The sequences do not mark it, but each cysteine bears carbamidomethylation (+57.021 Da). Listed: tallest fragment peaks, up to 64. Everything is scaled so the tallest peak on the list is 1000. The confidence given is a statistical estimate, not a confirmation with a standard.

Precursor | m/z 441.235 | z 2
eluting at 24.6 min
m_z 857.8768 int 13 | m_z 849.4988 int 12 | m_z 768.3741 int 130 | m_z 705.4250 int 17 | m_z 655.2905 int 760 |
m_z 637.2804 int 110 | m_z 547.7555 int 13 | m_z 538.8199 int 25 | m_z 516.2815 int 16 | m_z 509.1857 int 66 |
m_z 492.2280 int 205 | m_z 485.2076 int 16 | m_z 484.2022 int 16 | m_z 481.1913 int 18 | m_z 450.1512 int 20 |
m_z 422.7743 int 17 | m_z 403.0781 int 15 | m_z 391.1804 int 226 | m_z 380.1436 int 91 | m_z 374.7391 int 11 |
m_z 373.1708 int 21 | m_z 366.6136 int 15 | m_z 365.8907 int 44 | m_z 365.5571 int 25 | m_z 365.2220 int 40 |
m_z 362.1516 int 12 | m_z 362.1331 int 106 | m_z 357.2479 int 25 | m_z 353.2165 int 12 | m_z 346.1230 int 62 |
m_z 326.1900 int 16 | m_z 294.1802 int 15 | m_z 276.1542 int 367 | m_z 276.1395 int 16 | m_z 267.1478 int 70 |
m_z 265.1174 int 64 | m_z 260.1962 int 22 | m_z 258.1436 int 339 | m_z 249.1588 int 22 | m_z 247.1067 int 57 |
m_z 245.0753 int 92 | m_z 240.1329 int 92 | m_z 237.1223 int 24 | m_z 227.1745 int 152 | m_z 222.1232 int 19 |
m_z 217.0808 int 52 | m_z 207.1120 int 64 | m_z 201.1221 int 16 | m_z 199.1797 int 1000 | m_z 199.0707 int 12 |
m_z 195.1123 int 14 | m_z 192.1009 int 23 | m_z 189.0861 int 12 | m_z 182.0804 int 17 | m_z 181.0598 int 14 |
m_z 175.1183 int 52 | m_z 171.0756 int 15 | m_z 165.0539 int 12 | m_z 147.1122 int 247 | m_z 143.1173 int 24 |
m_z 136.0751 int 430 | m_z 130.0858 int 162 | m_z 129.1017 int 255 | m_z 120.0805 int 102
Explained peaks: y1 = 147.1122 | y2 = 276.1542 | y3 = 391.1804 | y4 = 492.2280 | y5 = 655.2905 | y6 = 768.3741 | b2 = 227.1745 | y1-H2O = 129.1017 | y1-NH3 = 130.0858 | y2-H2O = 258.1436 | y3-H2O = 373.1708 | y5-H2O = 637.2804 | a2 = 199.1797 | int(TD-CO) = 189.0861 | int(TD-H2O) = 199.0707 | int(TD) = 217.0808 | int(YT-CO) = 237.1223 | int(DE) = 245.0753 | int(YT-H2O) = 247.1067 | int(YT) = 265.1174 | int(TDE) = 346.1230 | int(YTD-H2O) = 362.1331 | int(YTD) = 380.1436 | int(YTDE) = 509.1857 | Y immonium = 136.0751
First choice: LIYTDEK (confidence 0.99)
Molecular formula: C40H64N8O14; Share of listed intensity explained: 83%; Bonds covered: 6 of 6; From protein: Cell wall integrity and stress response component 4 (WSC4, P38739); Observed mass: 880.455 Da; Order taken from the database: none

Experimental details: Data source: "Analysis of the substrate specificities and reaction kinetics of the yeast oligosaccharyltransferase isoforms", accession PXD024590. The sample material stems from Saccharomyces cerevisiae. The proteins had been digested by trypsin. Acquired on Q Exactive with HCD.